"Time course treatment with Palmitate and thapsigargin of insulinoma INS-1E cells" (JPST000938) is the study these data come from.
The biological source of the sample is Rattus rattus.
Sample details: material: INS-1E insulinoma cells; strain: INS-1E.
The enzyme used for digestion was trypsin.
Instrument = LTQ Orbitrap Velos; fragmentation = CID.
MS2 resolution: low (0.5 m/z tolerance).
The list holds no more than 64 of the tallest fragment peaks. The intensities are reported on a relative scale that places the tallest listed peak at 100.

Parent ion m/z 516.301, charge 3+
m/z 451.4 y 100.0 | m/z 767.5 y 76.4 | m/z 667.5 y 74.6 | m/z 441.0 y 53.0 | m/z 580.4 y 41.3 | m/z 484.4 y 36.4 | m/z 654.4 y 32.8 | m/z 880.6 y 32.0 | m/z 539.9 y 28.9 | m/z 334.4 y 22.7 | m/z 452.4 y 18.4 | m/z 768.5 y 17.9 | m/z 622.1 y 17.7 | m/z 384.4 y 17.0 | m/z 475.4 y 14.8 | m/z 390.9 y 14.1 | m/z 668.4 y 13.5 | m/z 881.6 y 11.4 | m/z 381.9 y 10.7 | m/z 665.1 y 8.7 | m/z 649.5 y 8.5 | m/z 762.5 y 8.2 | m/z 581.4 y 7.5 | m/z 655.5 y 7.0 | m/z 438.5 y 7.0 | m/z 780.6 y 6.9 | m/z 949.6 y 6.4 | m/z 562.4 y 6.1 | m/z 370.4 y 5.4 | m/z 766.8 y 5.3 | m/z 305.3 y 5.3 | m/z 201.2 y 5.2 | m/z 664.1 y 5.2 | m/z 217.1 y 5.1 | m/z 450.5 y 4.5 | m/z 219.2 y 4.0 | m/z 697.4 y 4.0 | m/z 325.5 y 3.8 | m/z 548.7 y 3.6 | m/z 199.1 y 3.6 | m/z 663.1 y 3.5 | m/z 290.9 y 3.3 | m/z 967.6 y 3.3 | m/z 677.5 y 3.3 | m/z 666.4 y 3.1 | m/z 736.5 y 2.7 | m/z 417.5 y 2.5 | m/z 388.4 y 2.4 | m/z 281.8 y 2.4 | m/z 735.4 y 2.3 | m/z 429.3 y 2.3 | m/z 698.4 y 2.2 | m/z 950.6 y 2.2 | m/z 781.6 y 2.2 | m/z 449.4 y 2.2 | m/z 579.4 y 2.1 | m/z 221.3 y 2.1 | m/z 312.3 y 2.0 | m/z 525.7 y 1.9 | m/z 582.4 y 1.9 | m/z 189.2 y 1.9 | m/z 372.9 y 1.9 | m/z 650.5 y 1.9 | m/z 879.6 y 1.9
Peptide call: [iTRAQ8plex]-FSDILSEK[iTRAQ8plex], probability 0.99
Bonds covered: 5 of 7 | Precursor neutral mass: 1545.881 Da | Residues the ladder does not order: F1-D3
Identified fragments: 451.4 (y1 +K[iTRAQ8plex]) | 580.4 (y2 +E) | 667.5 (y3 +S) | 334.4 (y3++) | 780.6 (y4 +L) | 390.9 (y4++) | 654.4 (b3 +[iTRAQ8plex]-FSD) | 767.5 (b4 +I) | 384.4 (b4++) | 880.6 (b5 +L) | 441.0 (b5++) | 967.6 (b6 +S) | 484.4 (b6++) | 562.4 (y2-H2O) | 649.5 (y3-H2O) | 762.5 (y4-H2O) | 381.9 (y4-H2O++) | 949.6 (b6-H2O) | 475.4 (b6-H2O++) | 581.4 (y2 isotope) | 650.5 (y3-H2O isotope) | 655.5 (b3 isotope) | 668.4 (y3 isotope) | 768.5 (b4 isotope) | 781.6 (y4 isotope) | 881.6 (b5 isotope) | 950.6 (b6-H2O isotope)